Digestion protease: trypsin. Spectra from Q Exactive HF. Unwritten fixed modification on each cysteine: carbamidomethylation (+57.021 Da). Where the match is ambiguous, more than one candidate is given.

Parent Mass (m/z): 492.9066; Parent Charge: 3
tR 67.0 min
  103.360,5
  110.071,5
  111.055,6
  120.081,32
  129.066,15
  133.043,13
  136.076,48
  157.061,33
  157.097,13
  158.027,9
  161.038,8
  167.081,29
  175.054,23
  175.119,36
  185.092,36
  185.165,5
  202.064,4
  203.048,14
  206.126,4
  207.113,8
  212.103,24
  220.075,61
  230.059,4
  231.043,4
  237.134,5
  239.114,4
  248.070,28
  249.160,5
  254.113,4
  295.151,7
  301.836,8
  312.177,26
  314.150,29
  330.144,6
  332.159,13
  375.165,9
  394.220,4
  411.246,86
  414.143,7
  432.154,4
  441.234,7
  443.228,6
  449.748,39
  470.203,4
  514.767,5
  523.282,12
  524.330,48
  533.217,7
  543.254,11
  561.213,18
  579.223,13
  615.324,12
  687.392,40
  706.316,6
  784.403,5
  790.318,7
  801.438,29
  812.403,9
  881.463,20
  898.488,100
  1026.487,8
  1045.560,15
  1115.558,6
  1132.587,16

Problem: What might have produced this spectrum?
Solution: CSPSFPNYIVHR
Confidence: almost certain, 99%
Could also be: none found

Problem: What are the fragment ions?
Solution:
y7+ 898.488
y3+ 411.246
a2+ 220.075
y4+ 524.330
Y immonium 136.076
y5+ 687.392
y7++ 449.748
y1+ 175.119
int SP 185.092
F immonium 120.081
int SP-H2O 167.081
int PSF-H2O 314.150
y6+ 801.438
b2+ 248.070
y2+ 312.177
int PN 212.103
y7-NH3+ 881.463
b5-H2O+ 561.213
y9+ 1132.587
y8+ 1045.560
int PSF 332.159
b5+ 579.223
a1+ 133.043
int SP-CO 157.097
y8++ 523.282
y10++ 615.324
int PSFPN 543.254
int PNY 375.165
b7+ 790.318
y2-NH3+ 295.151
y7-NH3++ 441.234
b4-H2O+ 414.143
y9-NH3+ 1115.558
int PSFPNY 706.316
y6-NH3+ 784.403
H immonium 110.071
int VH 237.134
y8-NH3++ 514.767
y3-NH3+ 394.220
y3++ 206.126
b4+ 432.154
b2-H2O+ 230.059

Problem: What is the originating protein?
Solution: Uncharacterized protein (AWC38_SpisGene21282, A0A2B4RA77), residues 693 to 704.